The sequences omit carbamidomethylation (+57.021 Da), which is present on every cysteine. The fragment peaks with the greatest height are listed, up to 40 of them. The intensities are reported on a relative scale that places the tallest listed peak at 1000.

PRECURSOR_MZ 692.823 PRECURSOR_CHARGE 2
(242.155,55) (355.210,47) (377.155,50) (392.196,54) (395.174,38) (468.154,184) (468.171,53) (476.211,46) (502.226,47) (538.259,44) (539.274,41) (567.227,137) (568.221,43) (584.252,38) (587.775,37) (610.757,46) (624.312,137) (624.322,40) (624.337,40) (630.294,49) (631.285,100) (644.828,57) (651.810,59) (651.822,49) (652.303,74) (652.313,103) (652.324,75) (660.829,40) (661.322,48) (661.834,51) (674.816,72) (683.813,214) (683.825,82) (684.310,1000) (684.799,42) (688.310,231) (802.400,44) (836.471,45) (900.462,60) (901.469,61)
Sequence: QLY(ph)VLGHEAM(ox)K (very high)
Elemental formula: C58H94N15O20PS
Calculated mass: 1383.6258 Da
Share of listed intensity explained: 65%
Neutral mass: 1383.631 Da
Order taken from the database: Q1-L2, H7-K11
Matched peaks:
- 242.16: b2
- 392.20: y7-18^2+
- 468.15: b3-17
- 476.21: y4-18
- 502.23: b8-17^2+
- 567.23: b4-17
- 584.25: b4
- 610.76: b10-18^2+
- 624.31: y6-64
- 631.29: y5
- 683.81: precursor-18^2+
- 684.31: precursor-17^2+
- 688.31: y6
- 900.46: y8
- 901.47: y8 13C

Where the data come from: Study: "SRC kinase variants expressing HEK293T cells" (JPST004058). The sample comes from Homo sapiens. Sample details: strain: HEK293T; material: cell lysate; extract: TiO2 phosphopeptide enrichment. Proteolysis: trypsin.